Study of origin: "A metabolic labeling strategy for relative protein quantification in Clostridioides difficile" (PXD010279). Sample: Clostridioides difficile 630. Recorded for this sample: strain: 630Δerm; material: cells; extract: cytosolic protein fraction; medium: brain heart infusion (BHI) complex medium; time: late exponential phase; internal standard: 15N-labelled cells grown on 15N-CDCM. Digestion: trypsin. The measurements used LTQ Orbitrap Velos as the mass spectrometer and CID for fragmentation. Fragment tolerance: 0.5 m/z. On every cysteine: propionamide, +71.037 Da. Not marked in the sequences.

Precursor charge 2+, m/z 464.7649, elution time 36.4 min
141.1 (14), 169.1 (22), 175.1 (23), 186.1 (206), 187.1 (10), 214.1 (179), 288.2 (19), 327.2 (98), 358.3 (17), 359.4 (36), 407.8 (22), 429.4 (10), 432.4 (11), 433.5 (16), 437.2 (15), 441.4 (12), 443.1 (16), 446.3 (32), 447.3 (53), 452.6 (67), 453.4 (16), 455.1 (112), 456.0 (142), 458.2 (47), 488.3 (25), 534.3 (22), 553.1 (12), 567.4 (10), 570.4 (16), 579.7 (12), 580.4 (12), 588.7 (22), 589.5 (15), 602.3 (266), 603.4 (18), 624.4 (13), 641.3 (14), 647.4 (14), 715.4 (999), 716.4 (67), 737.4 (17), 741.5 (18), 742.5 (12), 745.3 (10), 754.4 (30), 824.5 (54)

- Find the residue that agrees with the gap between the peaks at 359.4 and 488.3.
  Gap: 128.9 | Match: glutamate (E) | Residue mass: 129.0

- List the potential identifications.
  NVINEAIR - firm

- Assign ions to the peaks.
  175.1 = y1+, 359.4 = y3+, 488.3 = y4+, 602.3 = y5+, 715.4 = y6+, 407.8 = y7++, 214.1 = b2+, 327.2 = b3+, 754.4 = b7+, 186.1 = a2+, 456.0 = prec-H2O++, 603.4 = y5+ isotope, 716.4 = y6+ isotope

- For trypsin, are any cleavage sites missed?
  It has none.

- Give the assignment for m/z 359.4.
  The peak at m/z 359.4 is y3+: the last 3 residues (AIR), charge 1+.